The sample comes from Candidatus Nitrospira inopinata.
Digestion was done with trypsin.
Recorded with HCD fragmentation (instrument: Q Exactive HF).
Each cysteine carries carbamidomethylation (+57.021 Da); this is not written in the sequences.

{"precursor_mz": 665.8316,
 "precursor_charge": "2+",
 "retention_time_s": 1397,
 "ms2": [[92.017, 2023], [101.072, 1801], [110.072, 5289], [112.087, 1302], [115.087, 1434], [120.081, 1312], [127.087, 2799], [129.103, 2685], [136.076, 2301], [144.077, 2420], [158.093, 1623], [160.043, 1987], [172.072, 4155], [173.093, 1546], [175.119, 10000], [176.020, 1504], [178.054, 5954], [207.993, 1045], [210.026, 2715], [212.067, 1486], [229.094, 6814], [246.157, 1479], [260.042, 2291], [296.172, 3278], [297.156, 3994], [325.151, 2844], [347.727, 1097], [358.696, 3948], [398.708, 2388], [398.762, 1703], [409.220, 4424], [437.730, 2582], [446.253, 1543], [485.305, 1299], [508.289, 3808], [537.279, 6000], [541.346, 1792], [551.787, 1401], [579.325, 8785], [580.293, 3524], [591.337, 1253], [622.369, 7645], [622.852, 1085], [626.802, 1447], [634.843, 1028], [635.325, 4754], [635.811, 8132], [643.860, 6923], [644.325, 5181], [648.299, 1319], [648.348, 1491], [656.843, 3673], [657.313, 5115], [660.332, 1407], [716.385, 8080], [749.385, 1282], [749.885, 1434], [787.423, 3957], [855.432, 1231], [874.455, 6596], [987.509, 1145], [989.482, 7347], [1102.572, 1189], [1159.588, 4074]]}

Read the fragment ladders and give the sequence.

Precursor neutral mass is 1329.649 Da (m/z 665.8316, charge state 2+).

The y ladder begins at 19.018 (water plus a proton) and is read from the C-terminus:
y1 175.119: +156.101 = R
y2 246.157: +71.038 = A
y3 409.220: +163.063 = Y
y4 508.289: +99.069 = V
y5 579.325: +71.036 = A
y6 716.385: +137.060 = H
y7 787.423: +71.038 = A
y8 874.455: +87.032 = S
y9 989.482: +115.027 = D
y10 1102.572: +113.090 = L/I
y11 1159.588: +57.016 = G
Difference between MH+ and the last y ion: 171.07 = possibly G + N

From a start of one proton (1.007), the b ions read from the N-terminal end:
b? 172.072: +171.065 = possibly G + N
b? 229.094: +57.022 = G

From these steps alone: [171.065]GLDSAHAVYAR. Mass does not tell L from I, so L stands for either.

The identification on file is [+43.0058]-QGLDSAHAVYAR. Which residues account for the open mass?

Gap 171.065 -> [+43.0058]-Q (171.064)
Total: 1329.643 Da calculated, 1329.649 Da from the precursor.

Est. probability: 85%
Annotated peaks:
m/z 175.119: y_1
m/z 246.157: y_2
m/z 409.220: y_3
m/z 508.289: y_4
m/z 579.325: y_5
m/z 716.385: y_6
m/z 358.696: y_6++
m/z 787.423: y_7
m/z 874.455: y_8
m/z 437.730: y_8++
m/z 989.482: y_9
m/z 1102.572: y_10
m/z 551.787: y_10++
m/z 1159.588: y_11
m/z 580.293: y_11++
m/z 172.072: b_1
m/z 229.094: b_2
m/z 158.093: y_1-NH3
m/z 212.067: b_2-NH3
m/z 325.151: b_3-NH3
m/z 144.077: a_1
m/z 657.313: precursor-NH3++
m/z 101.072: Imm-Q
m/z 110.072: Imm-H
m/z 112.087: Imm-R-NH3
m/z 136.076: Imm-Y